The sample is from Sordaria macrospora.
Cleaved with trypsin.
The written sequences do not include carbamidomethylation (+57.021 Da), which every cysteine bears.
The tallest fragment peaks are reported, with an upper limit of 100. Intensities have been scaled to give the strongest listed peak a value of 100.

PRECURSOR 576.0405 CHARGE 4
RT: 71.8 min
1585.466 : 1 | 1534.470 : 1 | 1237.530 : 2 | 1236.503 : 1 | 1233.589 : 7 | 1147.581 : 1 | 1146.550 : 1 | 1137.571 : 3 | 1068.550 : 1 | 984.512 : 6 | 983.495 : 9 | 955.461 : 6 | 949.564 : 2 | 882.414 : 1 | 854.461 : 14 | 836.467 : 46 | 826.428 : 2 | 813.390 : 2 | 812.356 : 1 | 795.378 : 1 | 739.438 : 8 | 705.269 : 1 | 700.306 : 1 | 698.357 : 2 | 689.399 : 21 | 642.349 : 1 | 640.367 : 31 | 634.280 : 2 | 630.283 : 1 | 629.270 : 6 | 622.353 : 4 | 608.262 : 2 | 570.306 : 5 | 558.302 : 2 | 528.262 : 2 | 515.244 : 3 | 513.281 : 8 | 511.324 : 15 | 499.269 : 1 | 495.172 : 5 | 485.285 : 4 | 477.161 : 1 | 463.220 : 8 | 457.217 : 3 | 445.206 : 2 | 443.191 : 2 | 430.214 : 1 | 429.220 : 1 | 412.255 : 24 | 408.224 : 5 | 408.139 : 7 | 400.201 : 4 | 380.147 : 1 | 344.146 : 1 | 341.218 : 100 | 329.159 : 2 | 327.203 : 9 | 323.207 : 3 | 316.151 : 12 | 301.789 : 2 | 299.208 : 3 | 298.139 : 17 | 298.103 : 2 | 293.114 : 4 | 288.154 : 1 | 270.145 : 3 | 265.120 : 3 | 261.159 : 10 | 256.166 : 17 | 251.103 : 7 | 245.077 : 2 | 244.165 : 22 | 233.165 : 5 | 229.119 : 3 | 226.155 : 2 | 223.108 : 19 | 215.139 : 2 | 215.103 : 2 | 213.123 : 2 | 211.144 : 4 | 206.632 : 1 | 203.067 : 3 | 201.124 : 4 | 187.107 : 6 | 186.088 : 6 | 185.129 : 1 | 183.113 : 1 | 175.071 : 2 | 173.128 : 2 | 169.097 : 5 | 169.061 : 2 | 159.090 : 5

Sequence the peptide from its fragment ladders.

A precursor at m/z 576.0405 with charge 4+ means a neutral mass of 2300.133 Da.

y ladder, read from the C-terminal end, beginning with water plus a proton (19.018):
y2 244.165: +225.147 = perhaps K + P (order unknown)
y3 341.218: +97.053 = P
y4 412.255: +71.037 = A
y5 511.324: +99.069 = V
y6 640.367: +129.043 = E
y7 739.438: +99.071 = V
y8 854.461: +115.023 = D
y9 983.495: +129.034 = E
y10 1146.550: +163.055 = Y
y11 1233.589: +87.039 = S
Last y -> MH+ (whole peptide): 1067.55 = a stretch of undetermined residues

For the b series, read from the N-terminus and start from a proton (1.007):
b? 256.166: +255.159 = perhaps R + V (order unknown)
b? 327.203: +71.037 = A
b? 513.281: +186.078 = W
b? 570.306: +57.025 = G
b? 698.357: +128.051 = perhaps Q, or A + G (order unknown)
b? 826.428: +128.071 = Q
b? 955.461: +129.033 = E
b? 1068.550: +113.089 = L/I

The steps fix <gap 255.159>AWG<gap 128.051>QELSYEDVEVAP<gap 225.147>, where a mass stands for residues that they leave open. Leu and Ile weigh the same, so both are written L.

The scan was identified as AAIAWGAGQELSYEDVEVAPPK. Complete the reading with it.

AAI accounts for the 255.159 gap (calc. 255.158).
AG accounts for the 128.051 gap (calc. 128.059).
PK accounts for the 225.147 gap (calc. 225.148).
Calculated mass 2300.132 Da; observed 2300.133 Da.

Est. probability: 99%
Fragment matches:
244.165,y2
341.218,y3
412.255,y4
206.632,y4++
511.324,y5
640.367,y6
739.438,y7
854.461,y8
983.495,y9
1146.550,y10
1233.589,y11
256.166,b3
327.203,b4
513.281,b5
570.306,b6
698.357,b8
826.428,b9
955.461,b10
1068.550,b11
226.155,y2-H2O
323.207,y3-H2O
622.353,y6-H2O
1137.571,b12-H2O
299.208,a4
485.285,a5
169.097,internal AP
173.128,internal LS-CO
183.113,internal LS-H2O
185.129,internal AI
186.088,internal GQ
187.107,internal DV-CO
201.124,internal LS
215.103,internal DV
223.108,internal SY-CO
229.119,internal VE
245.077,internal ED
251.103,internal SY
265.120,internal YE-CO
293.114,internal YE
344.146,internal EDV
380.147,internal SYE
408.139,internal YED
495.172,internal SYED
159.090,Imm-W
Apparently also in the isolation window: DSIFIPAFGGK, charge 2, m/z 576.31; its peaks: b2 203.067, b3 316.151, y4 408.224, b4 463.220, y7 689.399, y8 836.467